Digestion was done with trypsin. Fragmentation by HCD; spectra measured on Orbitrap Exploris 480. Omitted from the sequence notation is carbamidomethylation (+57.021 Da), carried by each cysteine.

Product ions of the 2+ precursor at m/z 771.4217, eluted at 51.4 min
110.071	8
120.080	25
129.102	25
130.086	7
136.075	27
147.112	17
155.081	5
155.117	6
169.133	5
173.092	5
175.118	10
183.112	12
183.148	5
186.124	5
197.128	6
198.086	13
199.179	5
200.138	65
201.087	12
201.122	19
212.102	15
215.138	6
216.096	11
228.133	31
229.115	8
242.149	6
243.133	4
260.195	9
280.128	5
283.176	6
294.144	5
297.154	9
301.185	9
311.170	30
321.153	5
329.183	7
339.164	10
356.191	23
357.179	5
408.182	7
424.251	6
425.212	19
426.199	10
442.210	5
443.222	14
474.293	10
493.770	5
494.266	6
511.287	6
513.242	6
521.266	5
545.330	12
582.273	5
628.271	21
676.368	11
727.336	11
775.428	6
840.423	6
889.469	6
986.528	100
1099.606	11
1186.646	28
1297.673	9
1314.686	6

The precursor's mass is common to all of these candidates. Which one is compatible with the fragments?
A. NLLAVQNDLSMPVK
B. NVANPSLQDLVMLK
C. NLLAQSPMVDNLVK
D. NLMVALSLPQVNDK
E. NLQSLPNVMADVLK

Choice E (NLQSLPNVMADVLK).

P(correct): 0.99
Identified fragments: 147.112 -> y1, 260.195 -> y2, 474.293 -> y4, 545.330 -> y5, 676.368 -> y6, 775.428 -> y7, 889.469 -> y8, 986.528 -> y9, 493.770 -> y9++, 1099.606 -> y10, 1186.646 -> y11, 1314.686 -> y12, 228.133 -> b2, 356.191 -> b3, 443.222 -> b4, 129.102 -> y1-H2O, 130.086 -> y1-NH3, 1297.673 -> y12-NH3, 339.164 -> b3-NH3, 425.212 -> b4-H2O, 426.199 -> b4-NH3, 200.138 -> a2, 183.112 -> int. SL-H2O, 198.086 -> int. QS-H2O, 201.122 -> int. SL, 212.102 -> int. PN, 216.096 -> int. QS, 242.149 -> int. LQ, 311.170 -> int. PNV, 329.183 -> int. LQS, 424.251 -> int. LPNV, 442.210 -> int. PNVM, 628.271 -> int. PNVMAD